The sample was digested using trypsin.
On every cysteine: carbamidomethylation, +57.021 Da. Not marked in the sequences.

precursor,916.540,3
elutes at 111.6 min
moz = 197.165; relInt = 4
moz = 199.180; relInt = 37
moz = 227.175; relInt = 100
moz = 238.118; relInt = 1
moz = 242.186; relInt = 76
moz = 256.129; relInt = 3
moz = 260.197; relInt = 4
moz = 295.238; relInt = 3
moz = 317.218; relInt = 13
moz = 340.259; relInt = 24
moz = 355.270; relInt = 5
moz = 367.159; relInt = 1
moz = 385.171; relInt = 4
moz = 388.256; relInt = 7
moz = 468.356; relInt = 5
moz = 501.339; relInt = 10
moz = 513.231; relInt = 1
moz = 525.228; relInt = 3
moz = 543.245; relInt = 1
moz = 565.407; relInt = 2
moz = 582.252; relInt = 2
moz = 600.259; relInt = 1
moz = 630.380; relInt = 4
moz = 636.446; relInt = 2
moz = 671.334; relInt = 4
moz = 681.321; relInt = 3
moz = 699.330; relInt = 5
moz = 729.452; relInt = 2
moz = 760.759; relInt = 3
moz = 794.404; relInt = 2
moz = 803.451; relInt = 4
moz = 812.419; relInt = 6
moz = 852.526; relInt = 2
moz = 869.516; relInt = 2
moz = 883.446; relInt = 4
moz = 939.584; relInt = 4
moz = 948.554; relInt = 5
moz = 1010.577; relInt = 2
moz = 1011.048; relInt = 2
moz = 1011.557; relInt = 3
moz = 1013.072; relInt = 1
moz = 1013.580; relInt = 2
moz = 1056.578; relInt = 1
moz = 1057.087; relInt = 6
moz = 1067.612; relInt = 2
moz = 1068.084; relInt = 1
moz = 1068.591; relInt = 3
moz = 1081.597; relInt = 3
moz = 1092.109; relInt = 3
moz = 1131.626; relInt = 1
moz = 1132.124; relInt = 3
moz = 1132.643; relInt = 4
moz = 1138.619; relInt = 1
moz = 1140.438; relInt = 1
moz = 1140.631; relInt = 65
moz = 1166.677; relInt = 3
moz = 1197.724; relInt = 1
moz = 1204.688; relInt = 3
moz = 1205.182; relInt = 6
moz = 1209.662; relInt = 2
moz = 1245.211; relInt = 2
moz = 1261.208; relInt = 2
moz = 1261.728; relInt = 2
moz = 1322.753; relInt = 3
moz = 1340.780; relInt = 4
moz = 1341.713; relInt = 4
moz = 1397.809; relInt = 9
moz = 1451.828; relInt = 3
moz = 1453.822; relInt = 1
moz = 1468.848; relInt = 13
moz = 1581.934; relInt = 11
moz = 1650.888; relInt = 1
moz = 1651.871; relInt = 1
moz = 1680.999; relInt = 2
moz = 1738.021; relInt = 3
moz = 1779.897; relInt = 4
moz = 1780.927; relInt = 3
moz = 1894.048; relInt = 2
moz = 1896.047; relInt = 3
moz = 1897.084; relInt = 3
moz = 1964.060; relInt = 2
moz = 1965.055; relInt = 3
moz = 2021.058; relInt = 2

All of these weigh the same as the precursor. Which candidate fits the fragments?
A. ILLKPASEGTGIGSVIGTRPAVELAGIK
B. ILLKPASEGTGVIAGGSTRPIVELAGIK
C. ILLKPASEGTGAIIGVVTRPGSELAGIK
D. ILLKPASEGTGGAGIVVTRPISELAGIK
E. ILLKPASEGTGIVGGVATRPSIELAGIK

The answer is B. Matched b and y ions by option: 24 for A, 30 for B, 23 for C, 23 for D and 24 for E.

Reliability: confident
Fragment matches: a2 at 199.180, b2 at 227.175, PAS-H2O internal at 238.118, y2-H2O at 242.186, PAS internal at 256.129, y2 at 260.197, y3 at 317.218, b3 at 340.259, LLK internal at 355.270, PASE internal at 385.171, y4 at 388.256, b4 at 468.356, y5 at 501.339, PASEGT internal at 543.245, b5 at 565.407, y6 at 630.380, b6 at 636.446, y7 at 729.452, y25+++ at 803.451, b8 at 852.526, y18++ at 869.516, y9 at 939.584, y20++ at 948.554, b10 at 1010.577, y21++ at 1013.072, y21++ isotope at 1013.580, y22++ at 1056.578, b11 at 1067.612, y23++ at 1092.109, y24-H2O++ at 1131.626, y24-NH3++ at 1132.124, y24++ at 1140.631, b12 at 1166.677, y25++ at 1204.688, y25++ isotope at 1205.182, y26++ at 1261.208, y13 at 1340.780, y14 at 1397.809, y15-NH3 at 1451.828, y15 at 1468.848, y16 at 1581.934, y17 at 1680.999, y18 at 1738.021